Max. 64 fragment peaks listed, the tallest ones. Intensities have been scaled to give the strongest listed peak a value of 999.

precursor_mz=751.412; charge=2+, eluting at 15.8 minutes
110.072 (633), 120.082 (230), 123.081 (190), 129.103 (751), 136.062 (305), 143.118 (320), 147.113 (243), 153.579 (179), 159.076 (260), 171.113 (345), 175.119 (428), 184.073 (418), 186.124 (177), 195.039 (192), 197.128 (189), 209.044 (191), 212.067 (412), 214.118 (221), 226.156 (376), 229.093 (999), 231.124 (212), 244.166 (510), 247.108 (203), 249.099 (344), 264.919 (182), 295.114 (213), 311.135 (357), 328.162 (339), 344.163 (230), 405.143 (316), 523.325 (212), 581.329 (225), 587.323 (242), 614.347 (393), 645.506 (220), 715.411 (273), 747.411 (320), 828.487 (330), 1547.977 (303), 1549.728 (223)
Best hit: GIM(ox)EQVIKPVM(ox)PK
Confidence: near certain
Elemental formula: C66H116N16O19S2
Theoretical neutral mass: 1500.8044 Da
Share of listed intensity explained: 26%
Bonds covered: 5 of 12
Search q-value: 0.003
Source protein: S-adenosylmethionine synthase (metK, A0A0K2G880)
Organism: Nitrospira moscoviensis
Precursor neutral mass: 1500.809 Da
Stretches of unproven order: G1-I2, M3-I7, P9-M11
Explained peaks: 129.103 is y1-18; 244.166 is y2; 226.156 is y2-18; 171.113 is b2; 143.118 is a2; 715.411 is y6; 147.113 is y1; 587.323 is y5; 523.325 is y5-64

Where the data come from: Sample source (organism): Nitrospira moscoviensis. The sample: strain: M-1; genome: NZ_CP011801.1; material: cells; medium: NOB mineral salts medium with nitrite; setting: membrane bioreactor, steady state; extract: membrane protein fraction (DDM solubilised). Digestion protease: trypsin. Note that the instrument was Q Exactive.